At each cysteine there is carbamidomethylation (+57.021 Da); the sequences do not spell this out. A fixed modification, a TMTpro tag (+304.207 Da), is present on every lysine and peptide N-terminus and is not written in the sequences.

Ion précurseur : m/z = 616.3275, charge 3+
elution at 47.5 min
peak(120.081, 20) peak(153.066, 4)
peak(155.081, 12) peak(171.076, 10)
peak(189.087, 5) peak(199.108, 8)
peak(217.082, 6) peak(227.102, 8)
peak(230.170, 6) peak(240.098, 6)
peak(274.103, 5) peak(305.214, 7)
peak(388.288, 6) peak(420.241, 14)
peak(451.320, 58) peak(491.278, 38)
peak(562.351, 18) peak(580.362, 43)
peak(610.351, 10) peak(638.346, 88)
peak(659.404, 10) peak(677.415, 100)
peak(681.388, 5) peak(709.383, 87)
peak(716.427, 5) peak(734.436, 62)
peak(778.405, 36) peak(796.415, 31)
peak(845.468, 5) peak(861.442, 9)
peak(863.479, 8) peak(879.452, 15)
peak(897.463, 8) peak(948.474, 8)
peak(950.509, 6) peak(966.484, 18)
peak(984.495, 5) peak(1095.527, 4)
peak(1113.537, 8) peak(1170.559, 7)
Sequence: DAFASTSEGPEK, probability 0.99
PTMs: only the fixed ones; Formula: C68[13C]14H129N15[15N]4O28; Mass error: +0.1 ppm; Intensity explained: 95%; Cleavages seen: 11 of 11; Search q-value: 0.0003; Protein: Family with sequence similarity 169, member A (Fam169a, A0A8I6G2A6); Order not fixed by the main ion series: none
Annotation:
- 120.081: Imm-F
- 155.081: internal-GP
- 171.076: internal-ST-H2O
- 189.087: internal-ST
- 199.108: internal-PE-CO
- 217.082: internal-SE
- 227.102: internal-PE
- 274.103: internal-SEG
- 305.214: tag ion
- 420.241: b1+
- 451.320: y1+
- 491.278: b2+
- 562.351: y2-H2O+
- 580.362: y2+
- 610.351: a3+
- 638.346: b3+
- 659.404: y3-H2O+
- 677.415: y3+
- 681.388: a4+
- 709.383: b4+
- 716.427: y4-H2O+
- 734.436: y4+
- 778.405: b5-H2O+
- 796.415: b5+
- 845.468: y5-H2O+
- 863.479: y5+
- 879.452: b6-H2O+
- 897.463: b6+
- 950.509: y6+
- 966.484: b7-H2O+
- 984.495: b7+
- 1095.527: b8-H2O+
- 1113.537: b8+
- 1170.559: b9+

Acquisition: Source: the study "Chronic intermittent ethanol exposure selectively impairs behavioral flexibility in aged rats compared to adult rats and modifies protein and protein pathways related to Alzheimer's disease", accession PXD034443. The sample was taken from Rattus norvegicus. The sample: material: hippocampus; time: young adult (8 weeks old at start); tmt mix: ethanol gavage and water gavage rats; fraction: 18. Protein cleavage by trypsin. MS instrument: Q Exactive HF.